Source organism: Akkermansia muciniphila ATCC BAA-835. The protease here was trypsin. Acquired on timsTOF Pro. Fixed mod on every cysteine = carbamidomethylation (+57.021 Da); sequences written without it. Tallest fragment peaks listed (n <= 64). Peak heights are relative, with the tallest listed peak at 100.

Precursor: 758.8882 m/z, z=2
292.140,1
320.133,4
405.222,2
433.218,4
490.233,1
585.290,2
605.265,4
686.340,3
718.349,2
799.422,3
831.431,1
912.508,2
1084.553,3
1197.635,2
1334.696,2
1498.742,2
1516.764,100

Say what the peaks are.
585.290 [y4] | 686.340 [y5 +T] | 799.422 [y6 +I] | 912.508 [y7 +I] | 1084.553 [y9 +GD] | 1197.635 [y10 +I] | 1334.696 [y11 +H] | 320.133 [b3 +(-17.03)-QAH] | 433.218 [b4 +I] | 605.265 [b6 +GD] | 718.349 [b7 +I] | 831.431 [b8 +I] | 292.140 [a3] | 405.222 [a4] | 1516.764 [precursor]

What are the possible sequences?
(-17.03)-QAHIGDIITCHIR (confidence 99%)

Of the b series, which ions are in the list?
b3, b4, b6, b7 and b8.

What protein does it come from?
Large ribosomal subunit protein uL14 (rplN, B2UMS9), residues 31 to 43.

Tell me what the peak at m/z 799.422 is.
At m/z 799.422: y6, corresponding to the last 6 residues (ITCHIR), charge 1+.

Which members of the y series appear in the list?
y4, y5, y6, y7, y9, y10 and y11.